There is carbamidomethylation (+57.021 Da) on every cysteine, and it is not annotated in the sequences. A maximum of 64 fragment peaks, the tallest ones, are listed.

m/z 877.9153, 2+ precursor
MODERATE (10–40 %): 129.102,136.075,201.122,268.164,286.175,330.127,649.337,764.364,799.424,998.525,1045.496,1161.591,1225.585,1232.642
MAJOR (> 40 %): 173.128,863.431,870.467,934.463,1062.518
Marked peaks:
649.337 → y(5)
764.364 → y(6) +D
863.431 → y(7) +V
934.463 → y(8) +A
1062.518 → y(9) +Q
1225.585 → y(10) +Y
201.122 → b(2) +TV
799.424 → y(7)-CH4SO
870.467 → y(8)-CH4SO
998.525 → y(9)-CH4SO
1045.496 → y(9)-NH3
1161.591 → y(10)-CH4SO
173.128 → a(2)
330.127 → internal-EEA
136.075 → Y immonium
Match: TVEEAYQAVDDM(ox)LVR
Est. probability: 0.99
Calculated monoisotopic mass: 1753.8193 Da
Mass error: -1.8 ppm
Share of listed intensity explained: 86%
Cleavages seen: 7 of 14
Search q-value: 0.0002
Protein: phosphoribosylamine--glycine ligase (CHLRE_18g749497v5, A0A2K3CNK2)
Protein's organism: Chlamydomonas reinhardtii
Neutral mass: 1753.816 Da

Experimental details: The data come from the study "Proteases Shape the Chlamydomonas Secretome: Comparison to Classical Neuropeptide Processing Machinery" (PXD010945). Organism(s): Chlamydomonas reinhardtii. The sample: material: soluble secretome of mating gametes; extract: SDS-PAGE gel slice, tryptic digest. The proteins had been digested by trypsin. Instrument | Orbitrap Fusion.